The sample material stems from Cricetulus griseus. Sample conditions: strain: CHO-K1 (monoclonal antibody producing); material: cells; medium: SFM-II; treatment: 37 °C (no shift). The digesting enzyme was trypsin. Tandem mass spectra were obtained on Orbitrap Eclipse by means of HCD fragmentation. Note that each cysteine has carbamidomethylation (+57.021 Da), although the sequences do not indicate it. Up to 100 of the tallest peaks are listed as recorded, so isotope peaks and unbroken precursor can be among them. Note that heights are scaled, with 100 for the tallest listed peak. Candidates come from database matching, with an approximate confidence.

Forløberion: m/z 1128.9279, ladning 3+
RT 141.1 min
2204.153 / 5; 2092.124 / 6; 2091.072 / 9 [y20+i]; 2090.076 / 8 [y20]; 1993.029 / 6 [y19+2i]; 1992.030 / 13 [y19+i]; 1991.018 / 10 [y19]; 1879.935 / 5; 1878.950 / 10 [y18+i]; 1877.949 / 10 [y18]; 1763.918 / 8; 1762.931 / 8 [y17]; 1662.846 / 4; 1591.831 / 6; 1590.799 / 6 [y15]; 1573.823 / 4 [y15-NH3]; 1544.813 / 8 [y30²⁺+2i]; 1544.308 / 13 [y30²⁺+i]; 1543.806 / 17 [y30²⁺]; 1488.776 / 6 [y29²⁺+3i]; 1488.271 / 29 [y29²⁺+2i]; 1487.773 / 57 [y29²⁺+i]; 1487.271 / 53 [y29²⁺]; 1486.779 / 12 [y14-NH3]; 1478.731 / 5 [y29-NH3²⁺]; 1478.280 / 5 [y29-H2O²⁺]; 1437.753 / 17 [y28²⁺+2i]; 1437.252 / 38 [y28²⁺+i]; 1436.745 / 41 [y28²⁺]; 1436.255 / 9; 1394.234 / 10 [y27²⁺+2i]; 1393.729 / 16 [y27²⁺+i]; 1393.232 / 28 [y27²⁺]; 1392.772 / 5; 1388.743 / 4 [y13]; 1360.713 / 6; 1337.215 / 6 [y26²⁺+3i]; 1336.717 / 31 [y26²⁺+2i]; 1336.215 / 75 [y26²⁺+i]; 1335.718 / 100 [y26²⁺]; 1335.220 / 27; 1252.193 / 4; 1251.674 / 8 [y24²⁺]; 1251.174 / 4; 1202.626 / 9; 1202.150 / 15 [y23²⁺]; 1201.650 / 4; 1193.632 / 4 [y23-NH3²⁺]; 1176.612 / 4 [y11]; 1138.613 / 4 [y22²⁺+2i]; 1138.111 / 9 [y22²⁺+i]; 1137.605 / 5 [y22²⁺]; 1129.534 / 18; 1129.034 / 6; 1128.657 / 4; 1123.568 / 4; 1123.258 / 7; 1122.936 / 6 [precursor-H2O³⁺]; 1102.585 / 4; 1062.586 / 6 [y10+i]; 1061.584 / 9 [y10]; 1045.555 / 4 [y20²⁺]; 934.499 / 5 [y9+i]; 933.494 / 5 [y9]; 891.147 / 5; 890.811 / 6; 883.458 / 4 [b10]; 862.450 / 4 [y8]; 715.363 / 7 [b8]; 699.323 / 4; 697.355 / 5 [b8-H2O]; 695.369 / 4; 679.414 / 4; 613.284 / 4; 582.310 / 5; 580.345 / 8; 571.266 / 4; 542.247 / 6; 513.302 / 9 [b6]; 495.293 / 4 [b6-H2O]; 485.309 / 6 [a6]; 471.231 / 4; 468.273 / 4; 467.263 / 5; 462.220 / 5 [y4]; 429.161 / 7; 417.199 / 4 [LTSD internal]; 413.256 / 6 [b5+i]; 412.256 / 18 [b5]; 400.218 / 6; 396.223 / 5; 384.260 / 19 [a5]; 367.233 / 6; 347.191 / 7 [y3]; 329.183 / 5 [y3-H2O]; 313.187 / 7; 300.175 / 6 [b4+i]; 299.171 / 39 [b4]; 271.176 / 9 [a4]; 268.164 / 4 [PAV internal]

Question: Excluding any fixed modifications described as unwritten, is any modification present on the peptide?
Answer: Yes. What should be reported: deamidation on Q12.

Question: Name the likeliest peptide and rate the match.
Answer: GVAALTSDPAVQ[Deamidated]AIVLDTASDVLDKASSLIDEAK (confidence 95%)

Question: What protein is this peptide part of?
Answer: Talin 1 (Tln1, A0A8C2QN44), residues 1137 to 1170.

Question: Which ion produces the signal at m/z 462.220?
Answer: m/z 462.220 is identified as y4, representing the last 4 residues (DEAK), charge 1+.

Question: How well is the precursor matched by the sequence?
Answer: Since the calculated m/z is 1128.9259, the error works out to +1.8 ppm.